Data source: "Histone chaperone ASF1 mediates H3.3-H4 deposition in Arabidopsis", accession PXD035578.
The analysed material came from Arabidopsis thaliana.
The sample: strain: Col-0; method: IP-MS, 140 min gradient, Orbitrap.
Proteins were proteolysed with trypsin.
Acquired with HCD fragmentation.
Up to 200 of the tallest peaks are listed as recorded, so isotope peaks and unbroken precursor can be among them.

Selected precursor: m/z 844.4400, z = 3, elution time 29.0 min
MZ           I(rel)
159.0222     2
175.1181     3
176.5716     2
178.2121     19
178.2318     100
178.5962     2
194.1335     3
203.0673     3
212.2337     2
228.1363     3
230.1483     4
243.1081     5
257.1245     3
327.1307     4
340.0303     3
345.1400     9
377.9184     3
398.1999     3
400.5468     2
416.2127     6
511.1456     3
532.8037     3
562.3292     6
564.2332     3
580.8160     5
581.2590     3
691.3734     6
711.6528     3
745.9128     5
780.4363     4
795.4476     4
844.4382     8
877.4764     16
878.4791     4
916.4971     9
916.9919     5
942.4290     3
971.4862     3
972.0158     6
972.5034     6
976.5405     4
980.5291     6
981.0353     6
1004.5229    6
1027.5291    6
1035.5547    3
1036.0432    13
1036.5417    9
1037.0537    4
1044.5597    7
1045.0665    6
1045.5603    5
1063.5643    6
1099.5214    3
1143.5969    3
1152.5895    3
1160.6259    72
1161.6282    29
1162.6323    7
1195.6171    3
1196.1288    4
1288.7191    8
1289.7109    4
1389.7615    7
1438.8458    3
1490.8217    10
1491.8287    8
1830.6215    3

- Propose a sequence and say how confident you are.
  #1 AASDVQQNQVTTKPSVSVESTAKR	very strong

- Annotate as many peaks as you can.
  175.1181  y1
562.3292  y5
691.3734  y6
877.4764  y8
976.5405  y9
1063.5643  y10
1160.6259  y11
580.8160  y11^2
1288.7191  y12
1389.7615  y13
1490.8217  y14
745.9128  y14^2
795.4476  y15^2
916.4971  y17^2
980.5291  y18^2
1044.5597  y19^2
345.1400  b4
942.4290  b9
1143.5969  y11-NH3
972.0158  y18-NH3^2
1035.5547  y19-H2O^2
1036.0432  y19-NH3^2
327.1307  b4-H2O
844.4382  precursor^3
203.0673  internal SD
228.1363  internal VQ
230.1483  internal TK
243.1081  internal QN
257.1245  internal QQ
878.4791  y8+i
916.9919  y17^2+i
981.0353  y18^2+i
1036.5417  y19-NH3^2+i
1045.0665  y19^2+i
1045.5603  y19^2+2i
1161.6282  y11+i
1162.6323  y11+2i
1491.8287  y14+i

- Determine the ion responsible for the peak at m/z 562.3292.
  At m/z 562.3292 the ion is y5, which denotes the last 5 residues (STAKR), charge 1+.

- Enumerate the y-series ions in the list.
  y1, y5, y6, y8, y9, y10, y11, y12, y13, y14, y15, y17, y18 and y19.